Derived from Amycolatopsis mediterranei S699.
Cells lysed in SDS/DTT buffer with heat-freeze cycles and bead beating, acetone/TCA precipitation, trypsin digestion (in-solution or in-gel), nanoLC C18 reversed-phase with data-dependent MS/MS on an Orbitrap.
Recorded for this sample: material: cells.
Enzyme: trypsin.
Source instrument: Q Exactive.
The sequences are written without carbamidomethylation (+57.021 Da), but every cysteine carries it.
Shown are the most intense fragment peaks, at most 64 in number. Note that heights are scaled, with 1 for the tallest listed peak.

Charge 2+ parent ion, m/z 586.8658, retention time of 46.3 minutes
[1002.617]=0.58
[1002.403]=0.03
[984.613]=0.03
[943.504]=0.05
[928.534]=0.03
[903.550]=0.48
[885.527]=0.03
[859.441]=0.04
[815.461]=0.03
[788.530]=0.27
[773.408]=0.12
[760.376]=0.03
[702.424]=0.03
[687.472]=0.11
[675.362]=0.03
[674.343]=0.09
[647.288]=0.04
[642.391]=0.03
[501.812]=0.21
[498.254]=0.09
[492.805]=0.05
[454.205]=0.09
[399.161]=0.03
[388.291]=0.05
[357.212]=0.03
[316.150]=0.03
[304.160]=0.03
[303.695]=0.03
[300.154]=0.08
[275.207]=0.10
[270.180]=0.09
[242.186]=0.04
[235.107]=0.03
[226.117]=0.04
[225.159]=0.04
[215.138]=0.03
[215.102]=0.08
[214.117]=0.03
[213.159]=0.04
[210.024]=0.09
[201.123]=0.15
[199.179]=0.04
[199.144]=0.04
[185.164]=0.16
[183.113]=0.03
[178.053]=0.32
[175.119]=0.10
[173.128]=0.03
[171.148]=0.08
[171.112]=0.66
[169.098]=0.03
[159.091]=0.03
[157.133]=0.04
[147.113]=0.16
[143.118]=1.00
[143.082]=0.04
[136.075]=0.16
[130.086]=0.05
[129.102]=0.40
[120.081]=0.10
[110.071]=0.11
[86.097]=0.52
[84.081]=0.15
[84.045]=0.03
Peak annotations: a2 143.118 | b2 171.112 | y9 1002.617 | Imm-L/I 86.097 | y8 903.550 | y1-18 129.102 | y7 788.530 | y9^2 501.812 | y1 147.113 | internal TV 201.123 | Imm-K-17 84.081 | y6 687.472 | y2 275.207 | b3 270.180 | internal VD 215.102 | internal VV-28 171.148 | y3 388.291 | y9-18^2 492.805 | y1-17 130.086 | a3 242.186 | internal VV 199.144 | internal VDT 316.150 | internal TV-28 173.128 | y9-18 984.613 | internal TV-18 183.113
Likeliest peptide: AVVDTVSLLKK
ID confidence: very strong, 99%
Modified residues: none; Formula: C53H97N13O16; Protein's organism: Amycolatopsis mediterranei